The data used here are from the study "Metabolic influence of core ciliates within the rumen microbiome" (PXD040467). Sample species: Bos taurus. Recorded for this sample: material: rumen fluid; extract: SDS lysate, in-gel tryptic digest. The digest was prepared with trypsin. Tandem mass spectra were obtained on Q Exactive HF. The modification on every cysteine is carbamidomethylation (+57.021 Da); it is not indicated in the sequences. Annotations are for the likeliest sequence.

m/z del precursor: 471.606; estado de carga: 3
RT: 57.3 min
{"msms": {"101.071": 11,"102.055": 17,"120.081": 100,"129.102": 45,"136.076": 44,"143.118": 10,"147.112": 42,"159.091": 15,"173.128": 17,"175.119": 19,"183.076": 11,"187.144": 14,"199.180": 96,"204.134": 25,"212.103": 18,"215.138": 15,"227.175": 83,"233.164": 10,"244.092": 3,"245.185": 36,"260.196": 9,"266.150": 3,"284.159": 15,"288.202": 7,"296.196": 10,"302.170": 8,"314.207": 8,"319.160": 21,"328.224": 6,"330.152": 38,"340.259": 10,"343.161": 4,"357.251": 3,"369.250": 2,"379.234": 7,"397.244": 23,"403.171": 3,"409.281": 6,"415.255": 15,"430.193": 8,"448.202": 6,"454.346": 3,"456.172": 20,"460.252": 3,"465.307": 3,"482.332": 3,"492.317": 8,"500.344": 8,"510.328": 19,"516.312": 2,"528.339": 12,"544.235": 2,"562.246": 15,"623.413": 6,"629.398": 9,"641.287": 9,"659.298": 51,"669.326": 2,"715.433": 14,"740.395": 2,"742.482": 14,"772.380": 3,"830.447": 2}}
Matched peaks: [(147.112, "y1"), (204.134, "y2"), (319.160, "y3"), (448.202, "y4"), (562.246, "y5"), (659.298, "y6"), (330.152, "y6^2"), (772.380, "y7"), (227.175, "b2"), (328.224, "b3"), (415.255, "b4"), (528.339, "b5"), (129.102, "y1-H2O"), (430.193, "y4-H2O"), (544.235, "y5-H2O"), (641.287, "y6-H2O"), (397.244, "b4-H2O"), (510.328, "b5-H2O"), (623.413, "b6-H2O"), (199.180, "a2"), (500.344, "a5"), (187.144, "internal LT-CO"), (212.103, "internal PN"), (215.138, "internal LT"), (244.092, "internal NE"), (284.159, "internal LTS-H2O"), (296.196, "internal SIL-H2O"), (302.170, "internal LTS"), (314.207, "internal SIL"), (340.259, "internal ILL"), (456.172, "internal PNEN(deam)"), (102.055, "imm. E")]
Proposed sequence: ILTSILLPNEN(deam)GK
Posterior probability: 0.99
Chemical formula: C63H109N15O21
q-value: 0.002
From protein: BPI fold-containing family B member 1 (BPIFB1, Q8SPF8)
Protein positions: 427-439
Species: Bos taurus